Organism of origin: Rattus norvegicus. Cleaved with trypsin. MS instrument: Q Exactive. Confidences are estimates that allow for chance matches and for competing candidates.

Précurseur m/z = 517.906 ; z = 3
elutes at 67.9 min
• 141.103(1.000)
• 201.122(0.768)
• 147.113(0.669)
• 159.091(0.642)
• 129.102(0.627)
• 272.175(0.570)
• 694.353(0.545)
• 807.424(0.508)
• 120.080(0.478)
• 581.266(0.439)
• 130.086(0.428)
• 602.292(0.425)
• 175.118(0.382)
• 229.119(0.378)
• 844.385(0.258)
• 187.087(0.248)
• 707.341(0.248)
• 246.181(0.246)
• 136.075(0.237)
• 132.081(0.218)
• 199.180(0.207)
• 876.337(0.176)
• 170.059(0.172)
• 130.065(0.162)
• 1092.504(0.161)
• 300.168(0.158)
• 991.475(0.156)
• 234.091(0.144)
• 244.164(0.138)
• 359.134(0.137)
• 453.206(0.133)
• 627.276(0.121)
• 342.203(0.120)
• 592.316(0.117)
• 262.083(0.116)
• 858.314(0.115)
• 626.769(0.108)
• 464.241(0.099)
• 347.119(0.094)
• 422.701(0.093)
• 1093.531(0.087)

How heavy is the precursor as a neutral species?
Take the m/z, subtract 1.00728, multiply what remains by 3, and you get 1550.696 Da.

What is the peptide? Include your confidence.
LWC[Carbamidomethyl]TFHDQSMVK
Probability: 0.98
Other candidates: none found

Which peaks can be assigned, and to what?
mz,ion
147.113,y1
159.091,imm W
129.102,y1-H2O
272.175,a2
120.080,imm F
130.086,y1-NH3
844.385,y7
707.341,y6
246.181,y2
1092.504,y9
300.168,b2
991.475,y8
627.276,y10²⁺ isotope
592.316,y5
626.769,y10²⁺
422.701,y7²⁺

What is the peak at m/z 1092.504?
The identity of the m/z 1092.504 peak is y9: the last 9 residues (TFHDQSMVK), charge 1+.

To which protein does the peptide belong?
Aldo-keto reductase family 1 member B1 (Akr1b1, P07943), residues 79 to 90 (not unique: other genes encoding it, 2).

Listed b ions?
b2.

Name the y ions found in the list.
y1, y2, y5, y6, y7, y8, y9 and y10.